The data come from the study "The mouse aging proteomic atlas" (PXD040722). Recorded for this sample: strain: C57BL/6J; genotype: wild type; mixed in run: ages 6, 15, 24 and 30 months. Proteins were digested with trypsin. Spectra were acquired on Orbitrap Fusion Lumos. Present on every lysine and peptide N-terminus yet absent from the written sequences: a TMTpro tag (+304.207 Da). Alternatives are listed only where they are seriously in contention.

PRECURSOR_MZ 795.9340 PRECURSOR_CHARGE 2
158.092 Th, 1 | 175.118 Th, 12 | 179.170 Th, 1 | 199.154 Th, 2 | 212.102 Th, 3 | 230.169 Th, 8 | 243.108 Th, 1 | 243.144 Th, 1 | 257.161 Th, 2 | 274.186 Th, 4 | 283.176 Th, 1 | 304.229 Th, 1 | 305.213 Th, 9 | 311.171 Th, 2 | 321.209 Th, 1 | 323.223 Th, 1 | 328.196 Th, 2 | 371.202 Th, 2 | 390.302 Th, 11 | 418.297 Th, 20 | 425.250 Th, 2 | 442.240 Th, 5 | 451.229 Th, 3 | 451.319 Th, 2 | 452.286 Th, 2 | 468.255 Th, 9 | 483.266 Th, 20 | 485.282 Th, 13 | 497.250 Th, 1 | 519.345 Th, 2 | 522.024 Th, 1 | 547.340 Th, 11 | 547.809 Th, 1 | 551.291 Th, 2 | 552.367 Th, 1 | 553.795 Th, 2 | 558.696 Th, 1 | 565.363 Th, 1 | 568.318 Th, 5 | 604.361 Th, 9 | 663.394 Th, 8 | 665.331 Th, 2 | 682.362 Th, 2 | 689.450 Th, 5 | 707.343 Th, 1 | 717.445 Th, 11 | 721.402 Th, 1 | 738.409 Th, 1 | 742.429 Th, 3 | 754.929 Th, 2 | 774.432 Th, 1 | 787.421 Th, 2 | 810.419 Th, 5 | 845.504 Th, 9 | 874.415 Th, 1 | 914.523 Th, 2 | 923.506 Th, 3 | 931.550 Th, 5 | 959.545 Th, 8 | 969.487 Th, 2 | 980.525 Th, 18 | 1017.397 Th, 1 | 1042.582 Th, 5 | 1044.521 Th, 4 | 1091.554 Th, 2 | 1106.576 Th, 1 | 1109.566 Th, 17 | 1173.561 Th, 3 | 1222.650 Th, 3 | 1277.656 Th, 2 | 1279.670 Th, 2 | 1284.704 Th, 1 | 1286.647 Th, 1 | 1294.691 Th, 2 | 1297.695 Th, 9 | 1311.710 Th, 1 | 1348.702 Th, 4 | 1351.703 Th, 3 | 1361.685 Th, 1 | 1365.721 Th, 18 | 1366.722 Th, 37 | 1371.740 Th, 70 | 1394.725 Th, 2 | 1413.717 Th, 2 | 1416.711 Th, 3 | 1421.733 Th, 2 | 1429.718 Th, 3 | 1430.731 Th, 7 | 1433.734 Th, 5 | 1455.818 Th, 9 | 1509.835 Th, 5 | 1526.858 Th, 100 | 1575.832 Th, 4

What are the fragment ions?
175.118 y1, 274.186 y2, 485.282 y4, 874.415 y7, 1044.521 y9, 1173.561 y10, 418.297 b1, 547.340 b2, 604.361 b3, 717.445 b4, 845.504 b5, 959.545 b6, 1106.576 b7, 158.092 y1-NH3, 257.161 y2-NH3, 371.202 y3-NH3, 468.255 y4-NH3, 568.318 y5-CH4SO, 682.362 y6-CH4SO, 810.419 y7-CH4SO, 923.506 y8-CH4SO, 980.525 y9-CH4SO, 1109.566 y10-CH4SO, 1042.582 b7-CH4SO, 390.302 a1, 519.345 a2, 689.450 a4, 931.550 a6, 787.421 p-NH3 2+, 311.171 internal-PNV, 305.213 whole tag

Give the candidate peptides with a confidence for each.
IEGIQNM[Oxidation]PNVR - 99%

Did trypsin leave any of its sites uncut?
No missed sites.

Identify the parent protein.
Sarcosine dehydrogenase, mitochondrial (Sardh, Q99LB7), residues 302 to 312.

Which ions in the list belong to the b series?
b1, b2, b3, b4, b5, b6 and b7.